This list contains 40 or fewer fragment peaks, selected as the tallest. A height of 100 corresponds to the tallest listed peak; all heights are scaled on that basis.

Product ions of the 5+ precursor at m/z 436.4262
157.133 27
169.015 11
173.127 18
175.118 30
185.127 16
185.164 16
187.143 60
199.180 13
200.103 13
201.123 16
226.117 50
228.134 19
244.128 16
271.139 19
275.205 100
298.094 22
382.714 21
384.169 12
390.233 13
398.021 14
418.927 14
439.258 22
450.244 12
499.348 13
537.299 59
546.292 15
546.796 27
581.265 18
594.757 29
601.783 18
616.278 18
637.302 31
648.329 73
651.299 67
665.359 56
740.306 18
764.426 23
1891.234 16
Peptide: IC[Carbamidomethyl]HDVDKYAGAAIVQFDKK
Confidence: 0.90
Share of listed intensity explained: 57%
Bond coverage: 7 of 18
Measured neutral mass: 2177.095 Da
Residues whose order the peaks leave open: I1-D6, K7-A12
Fragment assignments:
y2	275.205
y3	390.233
y4	537.299
y5	665.359
y6	764.426
y6 2+	382.714
y7 2+	439.258
b6	740.306
b12 2+	651.299
y5-NH3	648.329
internal AI-CO	157.133
internal AI	185.127
internal AGA	200.103
internal VQ	228.134
internal DK	244.128
internal AGAA	271.139
internal C[Carbamidomethyl]H	298.094

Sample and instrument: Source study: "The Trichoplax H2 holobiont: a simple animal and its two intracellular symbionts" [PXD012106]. Taxonomy: Trichoplax sp. H2. Protease for the digest: trypsin. Instrument used: Q Exactive. Fragmentation used: HCD.